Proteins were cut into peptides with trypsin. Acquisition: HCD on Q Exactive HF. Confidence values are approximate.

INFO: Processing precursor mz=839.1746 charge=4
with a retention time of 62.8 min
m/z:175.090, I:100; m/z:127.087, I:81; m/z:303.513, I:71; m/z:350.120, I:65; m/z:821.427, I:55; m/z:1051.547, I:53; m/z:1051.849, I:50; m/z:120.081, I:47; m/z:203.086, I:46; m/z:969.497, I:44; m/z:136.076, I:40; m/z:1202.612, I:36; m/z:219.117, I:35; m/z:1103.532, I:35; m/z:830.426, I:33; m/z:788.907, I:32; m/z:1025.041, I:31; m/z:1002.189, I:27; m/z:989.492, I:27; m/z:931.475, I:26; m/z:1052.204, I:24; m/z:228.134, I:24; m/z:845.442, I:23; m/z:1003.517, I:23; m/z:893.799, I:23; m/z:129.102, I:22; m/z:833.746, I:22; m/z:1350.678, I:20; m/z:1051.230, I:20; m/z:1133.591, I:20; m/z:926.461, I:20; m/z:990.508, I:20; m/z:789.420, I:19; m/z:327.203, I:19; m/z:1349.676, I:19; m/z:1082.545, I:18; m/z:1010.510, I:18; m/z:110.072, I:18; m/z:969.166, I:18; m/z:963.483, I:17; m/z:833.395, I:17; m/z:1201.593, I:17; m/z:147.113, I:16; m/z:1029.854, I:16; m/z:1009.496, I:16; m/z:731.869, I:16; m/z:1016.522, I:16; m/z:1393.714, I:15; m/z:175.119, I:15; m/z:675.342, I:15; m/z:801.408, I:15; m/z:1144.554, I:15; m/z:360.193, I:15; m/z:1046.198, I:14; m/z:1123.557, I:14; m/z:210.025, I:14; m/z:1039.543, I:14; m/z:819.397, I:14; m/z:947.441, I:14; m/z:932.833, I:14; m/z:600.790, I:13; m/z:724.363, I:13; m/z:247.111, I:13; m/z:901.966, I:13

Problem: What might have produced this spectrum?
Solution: {"AMM[+15.9949]VLNYLHTDPYVINLFVNGIEDKHYK": "fairly confident"}

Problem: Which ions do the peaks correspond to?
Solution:
| m/z | ion |
|---|---|
| 110.072 | immonium H |
| 120.081 | immonium F |
| 129.102 | y1-H2O |
| 136.076 | immonium Y |
| 147.113 | y1 |
| 175.090 | a2 |
| 203.086 | b2 |
| 219.117 | internal M[+15.9949]V-CO |
| 228.134 | internal LN |
| 247.111 | internal M[+15.9949]V |
| 327.203 | internal VLN |
| 350.120 | b3 |
| 360.193 | internal M[+15.9949]VL |
| 675.342 | y11++ |
| 788.907 | y13++ |
| 801.408 | y20+++ |
| 819.397 | y6 |
| 845.442 | y14++ |
| 931.475 | y23+++ |
| 969.166 | y24+++ |
| 969.497 | y24+++ isotope |
| 989.492 | y8 |
| 1002.189 | y25+++ |
| 1016.522 | y17-NH3++ |
| 1025.041 | y17++ |
| 1082.545 | y18++ |
| 1103.532 | y9 |
| 1201.593 | y20++ |
| 1202.612 | y10 |
| 1349.676 | y11 |
| 1350.678 | y11 isotope |

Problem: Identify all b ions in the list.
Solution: b2 and b3.